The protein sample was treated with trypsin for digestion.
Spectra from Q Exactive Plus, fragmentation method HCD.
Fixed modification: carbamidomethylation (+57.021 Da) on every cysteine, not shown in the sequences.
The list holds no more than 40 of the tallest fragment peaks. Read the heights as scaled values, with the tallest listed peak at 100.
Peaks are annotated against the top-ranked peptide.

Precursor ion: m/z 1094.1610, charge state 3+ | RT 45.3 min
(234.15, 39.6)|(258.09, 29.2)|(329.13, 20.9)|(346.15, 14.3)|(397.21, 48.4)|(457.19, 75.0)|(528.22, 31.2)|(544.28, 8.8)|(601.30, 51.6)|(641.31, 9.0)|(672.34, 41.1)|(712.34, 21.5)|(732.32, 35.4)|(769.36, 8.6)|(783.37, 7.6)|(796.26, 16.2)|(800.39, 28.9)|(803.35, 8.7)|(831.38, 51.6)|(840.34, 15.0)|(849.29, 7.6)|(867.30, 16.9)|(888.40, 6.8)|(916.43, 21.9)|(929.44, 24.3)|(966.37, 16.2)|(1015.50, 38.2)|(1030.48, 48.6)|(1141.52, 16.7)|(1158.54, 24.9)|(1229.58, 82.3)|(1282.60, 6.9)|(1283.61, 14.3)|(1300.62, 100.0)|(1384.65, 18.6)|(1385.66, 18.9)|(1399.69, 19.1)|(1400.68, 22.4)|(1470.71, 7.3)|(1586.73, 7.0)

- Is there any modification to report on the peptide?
  Yes, this peptide carries oxidation on M16.

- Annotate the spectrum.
  y(2)+	234.15
int PC	258.09
int PCA	329.13
y(3)+	397.21
int PCAQ	457.19
int PCAQA	528.22
y(4)+	544.28
y(5)+	601.30
b(6)+	641.31
y(6)+	672.34
b(7)+	712.34
y(7)-NH3+	783.37
y(7)+	800.39
b(9)+	916.43
y(8)+	929.44
b(10)+	1015.50
y(9)+	1030.48
y(10)-NH3+	1141.52
y(10)+	1158.54
y(11)+	1229.58
y(12)-H2O+	1282.60
y(12)+	1300.62
y(13)+	1399.69
y(13)+ isotope	1400.68
y(14)+	1470.71

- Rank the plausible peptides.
  * AIPCAQAGFVGGGCTM(+15.99)TDAVAAQTEQAGFYSK [very strong, 99%]

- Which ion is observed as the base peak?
  m/z 1300.62, ion y(12)+, the last 12 residues (AAQTEQAGFYSK), charge 1+.

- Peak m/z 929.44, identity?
  The ion observed at m/z 929.44 is y(8)+. It represents the last 8 residues (EQAGFYSK), charge 1+.

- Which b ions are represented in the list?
  b6, b7, b9 and b10.

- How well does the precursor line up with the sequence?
  Against the calculated m/z of 1094.1618, the error is -0.7 ppm.